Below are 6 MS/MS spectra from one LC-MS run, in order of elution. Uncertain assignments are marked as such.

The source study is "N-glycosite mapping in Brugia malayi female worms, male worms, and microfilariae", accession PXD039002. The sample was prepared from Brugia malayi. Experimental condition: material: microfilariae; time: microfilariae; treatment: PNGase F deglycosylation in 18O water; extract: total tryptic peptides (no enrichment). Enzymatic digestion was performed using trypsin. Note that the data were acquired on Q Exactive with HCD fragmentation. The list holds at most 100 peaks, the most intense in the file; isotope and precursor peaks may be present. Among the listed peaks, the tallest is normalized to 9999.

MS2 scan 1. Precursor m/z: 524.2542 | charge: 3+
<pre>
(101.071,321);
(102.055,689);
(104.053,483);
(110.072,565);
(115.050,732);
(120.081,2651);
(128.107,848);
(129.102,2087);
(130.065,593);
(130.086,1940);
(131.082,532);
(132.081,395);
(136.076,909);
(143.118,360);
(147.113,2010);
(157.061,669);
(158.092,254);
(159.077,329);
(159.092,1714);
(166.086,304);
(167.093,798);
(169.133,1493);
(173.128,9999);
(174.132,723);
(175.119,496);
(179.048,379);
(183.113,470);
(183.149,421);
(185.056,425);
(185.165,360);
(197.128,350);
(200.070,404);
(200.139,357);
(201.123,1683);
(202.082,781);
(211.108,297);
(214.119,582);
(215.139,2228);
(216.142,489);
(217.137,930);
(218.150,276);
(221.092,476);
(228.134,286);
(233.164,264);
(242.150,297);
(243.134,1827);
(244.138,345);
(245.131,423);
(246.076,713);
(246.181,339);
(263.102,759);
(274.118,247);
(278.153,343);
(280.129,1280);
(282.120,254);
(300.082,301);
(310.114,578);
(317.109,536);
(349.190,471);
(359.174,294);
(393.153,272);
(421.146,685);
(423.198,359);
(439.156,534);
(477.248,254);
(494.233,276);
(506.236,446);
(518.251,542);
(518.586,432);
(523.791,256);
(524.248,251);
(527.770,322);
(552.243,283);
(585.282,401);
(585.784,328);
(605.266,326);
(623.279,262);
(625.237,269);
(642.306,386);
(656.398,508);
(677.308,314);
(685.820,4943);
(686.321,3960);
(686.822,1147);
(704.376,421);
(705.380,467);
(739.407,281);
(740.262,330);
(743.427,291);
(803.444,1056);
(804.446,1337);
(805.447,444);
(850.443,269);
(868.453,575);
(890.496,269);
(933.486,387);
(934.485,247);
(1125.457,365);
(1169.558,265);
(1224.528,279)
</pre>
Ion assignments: 147.113: y(1)+ +K, 246.181: y(2)+ +V, 739.407: y(6)+, 868.453: y(7)+ +E, 527.770: y(8)++ +W, 1169.558: y(9)+ +D, 585.282: y(9)++, 642.306: y(10)++ +N, 685.820: y(11)++ +S, 201.123: b(2)+ +SL, 129.102: y(1)-H2O+, 130.086: y(1)-NH3+, 850.443: y(7)-H2O+, 677.308: y(11)-NH3++, 183.113: b(2)-H2O+, 173.128: a(2)+, 518.251: precursor-H2O+++, 317.109: int. SND, 421.146: int. EDH[Carbamidomethyl]-H2O, 423.198: int. DH[Carbamidomethyl]L, 439.156: int. EDH[Carbamidomethyl], 494.233: int. DH[Carbamidomethyl]LA, 552.243: int. EDH[Carbamidomethyl]L, 625.237: int. WEDH[Carbamidomethyl], 102.055: imm(E), 110.072: imm(H), 159.092: imm(W), 174.132: a(2)+ isotope, 518.586: precursor-H2O+++ isotope, 585.784: y(9)++ isotope, 686.321: y(11)++ isotope, 686.822: y(11)++ 2nd isotope
Best hit: SLSNDWEDH[Carbamidomethyl]LAVK, leaning

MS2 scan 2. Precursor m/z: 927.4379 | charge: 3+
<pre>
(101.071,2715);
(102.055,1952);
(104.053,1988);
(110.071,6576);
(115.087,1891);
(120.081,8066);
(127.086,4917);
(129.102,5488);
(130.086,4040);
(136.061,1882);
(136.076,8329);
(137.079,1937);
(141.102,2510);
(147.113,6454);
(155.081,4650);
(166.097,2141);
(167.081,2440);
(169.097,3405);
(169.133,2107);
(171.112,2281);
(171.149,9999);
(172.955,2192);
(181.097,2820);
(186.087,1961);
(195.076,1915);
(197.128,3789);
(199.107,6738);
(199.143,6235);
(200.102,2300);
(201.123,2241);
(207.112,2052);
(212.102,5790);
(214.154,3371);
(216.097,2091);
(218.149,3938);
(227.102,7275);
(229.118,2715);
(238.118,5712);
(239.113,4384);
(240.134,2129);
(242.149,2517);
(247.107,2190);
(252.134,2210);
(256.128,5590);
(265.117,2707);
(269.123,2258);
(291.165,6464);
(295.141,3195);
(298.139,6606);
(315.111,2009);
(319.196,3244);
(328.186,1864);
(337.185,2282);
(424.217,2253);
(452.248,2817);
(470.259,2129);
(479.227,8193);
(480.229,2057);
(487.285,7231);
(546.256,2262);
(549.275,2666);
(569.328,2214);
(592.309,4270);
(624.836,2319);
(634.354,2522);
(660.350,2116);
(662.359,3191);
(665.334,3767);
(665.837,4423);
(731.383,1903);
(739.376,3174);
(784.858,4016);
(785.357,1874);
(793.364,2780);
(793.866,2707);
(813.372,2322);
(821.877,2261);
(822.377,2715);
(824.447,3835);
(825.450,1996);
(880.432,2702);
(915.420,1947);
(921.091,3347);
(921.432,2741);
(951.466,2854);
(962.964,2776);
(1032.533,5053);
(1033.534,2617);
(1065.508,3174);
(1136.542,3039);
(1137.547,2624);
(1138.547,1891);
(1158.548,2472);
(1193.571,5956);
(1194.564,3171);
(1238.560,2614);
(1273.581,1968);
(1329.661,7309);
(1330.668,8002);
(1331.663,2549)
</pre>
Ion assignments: 147.113: y(1)+ +K, 218.149: y(2)+ +A, 319.196: y(3)+ +T, 479.227: y(4)+ +C[Carbamidomethyl], 592.309: y(5)+ +I, 739.376: y(6)+ +F, 1158.548: y(10)+, 1273.581: y(11)+ +N[Deamidated], 793.364: y(14)++ +PNT, 821.877: y(15)++ +G, 239.113: b(2)+ +HT, 549.275: b(6)+, 662.359: b(7)+ +L, 880.432: b(9)+ +SM, 951.466: b(10)+ +A, 1065.508: b(11)+ +N, 1136.542: b(12)+ +A, 1193.571: b(13)+ +G, 129.102: y(1)-H2O+, 130.086: y(1)-NH3+, 201.123: y(2)-NH3+, 784.858: y(14)-NH3++, 731.383: b(8)-H2O+, 921.091: precursor-NH3+++, 212.102: int. GPG, 238.118: int. TGP-H2O, 256.128: int. TGP, 269.123: int. GPN, 101.071: imm(Q), 104.053: imm(M), 110.071: imm(H), 120.081: imm(F), 480.229: y(4)+ isotope, 785.357: y(14)-NH3++ isotope, 793.866: y(14)++ isotope, 822.377: y(15)++ isotope, 921.432: precursor-NH3+++ isotope, 1137.547: b(12)+ isotope, 1138.547: b(12)+ 2nd isotope, 1194.564: b(13)+ isotope
Best hit: HTGPGVLSMANAGPNTN[Deamidated]GSQFFIC[Carbamidomethyl]TAK isolated at M+2, fairly confident
Backbone bonds with an ion: 16 of 26

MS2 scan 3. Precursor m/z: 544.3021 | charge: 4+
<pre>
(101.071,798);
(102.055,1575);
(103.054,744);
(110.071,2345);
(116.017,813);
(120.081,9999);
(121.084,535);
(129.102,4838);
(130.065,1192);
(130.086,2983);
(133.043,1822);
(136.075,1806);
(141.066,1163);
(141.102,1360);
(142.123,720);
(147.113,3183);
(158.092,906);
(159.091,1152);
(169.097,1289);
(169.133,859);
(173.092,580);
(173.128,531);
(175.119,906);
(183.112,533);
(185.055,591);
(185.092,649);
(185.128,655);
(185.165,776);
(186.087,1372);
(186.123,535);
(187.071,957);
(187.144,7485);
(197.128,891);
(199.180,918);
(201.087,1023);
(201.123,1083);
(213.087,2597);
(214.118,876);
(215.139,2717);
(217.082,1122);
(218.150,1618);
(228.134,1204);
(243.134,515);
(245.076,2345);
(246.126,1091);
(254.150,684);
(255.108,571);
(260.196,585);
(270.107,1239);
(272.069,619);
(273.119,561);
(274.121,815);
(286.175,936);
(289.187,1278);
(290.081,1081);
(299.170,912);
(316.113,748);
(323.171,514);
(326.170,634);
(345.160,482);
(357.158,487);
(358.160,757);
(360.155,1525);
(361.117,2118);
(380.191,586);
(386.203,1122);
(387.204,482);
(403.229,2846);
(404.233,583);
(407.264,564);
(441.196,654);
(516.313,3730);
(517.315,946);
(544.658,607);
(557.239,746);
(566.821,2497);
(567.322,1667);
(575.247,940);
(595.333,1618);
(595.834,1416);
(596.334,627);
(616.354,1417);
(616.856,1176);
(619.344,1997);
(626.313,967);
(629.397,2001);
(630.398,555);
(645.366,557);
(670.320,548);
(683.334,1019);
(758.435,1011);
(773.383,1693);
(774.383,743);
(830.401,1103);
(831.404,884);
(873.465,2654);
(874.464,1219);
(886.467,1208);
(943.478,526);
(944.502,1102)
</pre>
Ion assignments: 147.113: y(1)+ +K, 260.196: y(2)+ +I, 407.264: y(3)+ +F, 619.344: y(5)+ +PD, 566.821: y(11)++, 616.354: y(12)++ +V, 626.313: b(5)+, 683.334: b(6)+ +G, 830.401: b(7)+ +F, 943.478: b(8)+ +L, 129.102: y(1)-H2O+, 130.086: y(1)-NH3+, 380.191: b(3)-H2O+, 186.087: int. GGA, 214.118: int. VGG, 273.119: int. GGAS, 326.170: int. PDI, 360.155: int. PDF, 441.196: int. PDID, 120.081: imm(F), 121.084: imm(F) isotope, 567.322: y(11)++ isotope, 616.856: y(12)++ isotope, 831.404: b(7)+ isotope
Best hit: K[Carbamidomethyl]PDIDGFLVGGASLKPDFIK, doubtful or [Carbamidomethyl]-KPDIDGFLVGGASLKPDFIK, doubtful or KPDIDGFLVGGASLK[Carbamidomethyl]PDFIK, doubtful
The site of the modification is ambiguous.

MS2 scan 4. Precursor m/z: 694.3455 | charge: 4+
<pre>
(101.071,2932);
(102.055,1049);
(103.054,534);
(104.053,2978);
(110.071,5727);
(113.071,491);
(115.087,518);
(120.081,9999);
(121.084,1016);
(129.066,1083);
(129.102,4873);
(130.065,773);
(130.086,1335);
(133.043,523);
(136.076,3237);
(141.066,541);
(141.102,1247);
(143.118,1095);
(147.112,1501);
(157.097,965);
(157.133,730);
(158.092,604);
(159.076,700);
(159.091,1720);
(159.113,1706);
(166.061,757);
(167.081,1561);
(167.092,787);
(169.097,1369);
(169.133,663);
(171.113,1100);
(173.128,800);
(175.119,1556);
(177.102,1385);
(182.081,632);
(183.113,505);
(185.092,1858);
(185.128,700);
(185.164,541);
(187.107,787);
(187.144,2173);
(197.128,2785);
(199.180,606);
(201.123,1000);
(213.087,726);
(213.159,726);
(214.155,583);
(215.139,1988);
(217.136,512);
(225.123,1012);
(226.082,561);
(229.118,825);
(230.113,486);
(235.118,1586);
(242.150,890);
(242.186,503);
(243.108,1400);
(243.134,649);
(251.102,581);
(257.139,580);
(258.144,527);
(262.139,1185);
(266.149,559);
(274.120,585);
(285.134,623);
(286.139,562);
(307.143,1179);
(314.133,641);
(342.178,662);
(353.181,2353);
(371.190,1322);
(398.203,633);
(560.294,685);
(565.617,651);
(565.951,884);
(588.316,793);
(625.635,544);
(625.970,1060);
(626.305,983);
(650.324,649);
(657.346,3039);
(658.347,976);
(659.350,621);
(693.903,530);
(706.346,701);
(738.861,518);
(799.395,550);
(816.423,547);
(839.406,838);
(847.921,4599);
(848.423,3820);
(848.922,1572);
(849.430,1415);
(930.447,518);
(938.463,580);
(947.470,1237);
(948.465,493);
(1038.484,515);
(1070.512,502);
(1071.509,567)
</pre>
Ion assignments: 175.119: y(1)+ +R, 560.294: y(4)+ +HFT, 657.346: y(5)+ +P, 1070.512: y(8)+ +EFH, 706.346: y(11)++ +NQV, 799.395: y(13)++ +SV, 847.921: y(14)++ +P, 565.617: y(14)+++, 1071.509: y(18)++, 243.134: b(2)+ +EI, 371.190: b(3)+ +Q, 816.423: b(7)+, 947.470: b(8)+ +M, 158.092: y(1)-NH3+, 839.406: y(14)-NH3++, 225.123: b(2)-H2O+, 353.181: b(3)-H2O+, 102.055: a(1)+, 215.139: a(2)+, 342.178: int. VNQ, 398.203: int. PSVN, 101.071: imm(Q), 104.053: imm(M), 110.071: imm(H), 120.081: imm(F), 121.084: imm(F) isotope, 565.951: y(14)+++ isotope, 658.347: y(5)+ isotope, 659.350: y(5)+ 2nd isotope, 848.423: y(14)++ isotope, 848.922: y(14)++ 2nd isotope, 849.430: y(14)++ 3rd isotope
Best hit: EIQIFGQMMPSVNQVEFHPHFTR isolated at M+2, fairly confident
Backbone bonds with an ion: 12 of 22

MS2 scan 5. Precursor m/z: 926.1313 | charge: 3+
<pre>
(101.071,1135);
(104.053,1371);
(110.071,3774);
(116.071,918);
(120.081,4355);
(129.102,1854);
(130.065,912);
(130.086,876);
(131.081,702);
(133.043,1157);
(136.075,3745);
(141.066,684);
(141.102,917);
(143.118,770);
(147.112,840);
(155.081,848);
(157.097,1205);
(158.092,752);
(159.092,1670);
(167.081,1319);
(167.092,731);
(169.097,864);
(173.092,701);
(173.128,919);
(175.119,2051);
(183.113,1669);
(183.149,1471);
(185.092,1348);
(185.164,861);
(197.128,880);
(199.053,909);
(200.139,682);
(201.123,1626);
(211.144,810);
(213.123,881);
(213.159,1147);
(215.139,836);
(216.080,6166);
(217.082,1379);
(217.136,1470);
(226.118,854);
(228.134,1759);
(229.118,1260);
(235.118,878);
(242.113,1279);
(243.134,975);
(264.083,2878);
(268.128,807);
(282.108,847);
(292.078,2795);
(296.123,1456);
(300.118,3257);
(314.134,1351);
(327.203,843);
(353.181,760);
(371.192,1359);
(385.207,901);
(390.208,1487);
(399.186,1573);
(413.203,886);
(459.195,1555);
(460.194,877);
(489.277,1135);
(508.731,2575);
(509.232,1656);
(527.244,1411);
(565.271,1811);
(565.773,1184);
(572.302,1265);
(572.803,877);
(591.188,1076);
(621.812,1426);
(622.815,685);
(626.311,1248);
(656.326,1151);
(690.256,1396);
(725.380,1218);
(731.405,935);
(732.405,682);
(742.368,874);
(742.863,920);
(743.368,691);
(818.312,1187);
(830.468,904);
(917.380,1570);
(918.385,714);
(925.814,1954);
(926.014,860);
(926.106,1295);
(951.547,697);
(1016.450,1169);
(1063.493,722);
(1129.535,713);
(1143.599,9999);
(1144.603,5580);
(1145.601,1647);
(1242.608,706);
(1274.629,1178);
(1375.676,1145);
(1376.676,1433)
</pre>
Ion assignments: 175.119: y(1)+ +R, 390.208: y(3)+ +TN, 489.277: y(4)+ +V, 731.405: y(6)+ +LE, 830.468: y(7)+ +V, 1143.599: y(10)+ +PSE, 572.302: y(10)++, 1274.629: y(11)+ +M, 1375.676: y(12)+ +T, 292.078: b(2)+ +C[Carbamidomethyl]M, 591.188: b(5)+ +PSD, 690.256: b(6)+ +V, 818.312: b(7)+ +Q, 917.380: b(8)+ +V, 1016.450: b(9)+ +V, 1129.535: b(10)+ +L, 1242.608: b(11)+ +L, 158.092: y(1)-NH3+, 133.043: a(1)+, 264.083: a(2)+, 282.108: int. PSD-H2O, 296.123: int. PSE-H2O, 300.118: int. PSD, 314.134: int. PSE, 327.203: int. VQV, 399.186: int. PSDV, 413.203: int. PSEV, 527.244: int. PSDVQ, 626.311: int. PSDVQV, 101.071: imm(Q), 104.053: imm(M), 572.803: y(10)++ isotope, 732.405: y(6)+ isotope, 918.385: b(8)+ isotope, 1144.603: y(10)+ isotope, 1145.601: y(10)+ 2nd isotope, 1376.676: y(12)+ isotope
Best hit: C[Carbamidomethyl]MPSDVQVVLLSATMPSEVLEVTNR isolated at M+1, confident
Backbone bonds with an ion: 16 of 24

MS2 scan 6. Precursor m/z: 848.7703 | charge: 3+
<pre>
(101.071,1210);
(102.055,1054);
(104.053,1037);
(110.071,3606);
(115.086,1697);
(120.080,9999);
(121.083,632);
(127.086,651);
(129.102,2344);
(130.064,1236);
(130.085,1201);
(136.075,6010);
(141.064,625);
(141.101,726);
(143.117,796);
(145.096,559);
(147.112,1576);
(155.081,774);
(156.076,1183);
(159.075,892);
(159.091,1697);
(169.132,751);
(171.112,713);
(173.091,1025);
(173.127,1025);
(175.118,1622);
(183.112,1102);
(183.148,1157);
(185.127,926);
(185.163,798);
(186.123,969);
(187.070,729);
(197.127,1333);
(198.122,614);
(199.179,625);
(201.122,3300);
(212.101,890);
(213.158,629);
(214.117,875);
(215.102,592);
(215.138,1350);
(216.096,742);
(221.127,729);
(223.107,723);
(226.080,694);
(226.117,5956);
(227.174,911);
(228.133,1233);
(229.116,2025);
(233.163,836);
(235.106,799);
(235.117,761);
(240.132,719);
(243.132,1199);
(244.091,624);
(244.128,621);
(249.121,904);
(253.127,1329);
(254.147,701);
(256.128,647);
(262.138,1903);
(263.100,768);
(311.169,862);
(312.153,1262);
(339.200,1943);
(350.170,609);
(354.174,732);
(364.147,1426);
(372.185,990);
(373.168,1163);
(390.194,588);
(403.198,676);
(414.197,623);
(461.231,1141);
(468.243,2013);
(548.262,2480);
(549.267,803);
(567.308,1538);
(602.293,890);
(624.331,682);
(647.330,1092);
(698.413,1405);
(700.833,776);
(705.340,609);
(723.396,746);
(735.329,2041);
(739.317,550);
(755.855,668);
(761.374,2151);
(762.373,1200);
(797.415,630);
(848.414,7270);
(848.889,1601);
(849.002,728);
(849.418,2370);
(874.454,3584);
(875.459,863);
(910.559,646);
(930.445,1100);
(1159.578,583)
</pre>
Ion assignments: 147.112: y(1)+ +K, 262.138: y(2)+ +D, 390.194: y(3)+ +Q, 461.231: y(4)+ +A, 548.262: y(5)+ +S, 647.330: y(6)+ +V, 761.374: y(7)+ +N, 874.454: y(8)+ +L, 1159.578: y(11)+ +N[Deamidated]GI, 254.147: b(3)+ +GVP, 624.331: b(6)+ +QIE, 723.396: b(7)+ +V, 130.085: y(1)-NH3+, 244.128: y(2)-H2O+, 372.185: y(3)-H2O+, 373.168: y(3)-NH3+, 129.102: a(2)+, 244.091: int. AN[Deamidated]G, 339.200: int. PQI, 364.147: int. TFD, 468.243: int. PQIE, 567.308: int. PQIEV, 101.071: imm(Q), 102.055: imm(E), 120.080: imm(F), 121.083: imm(F) isotope, 549.267: y(5)+ isotope, 762.373: y(7)+ isotope, 875.459: y(8)+ isotope
Best hit: GVPQIEVTFDIDAN[Deamidated]GILNVSAQDK, tentative or GVPQIEVTFDIDANGILNVSAQDK isolated at M+1, doubtful
The extra dalton could be deamidation or an isotope peak.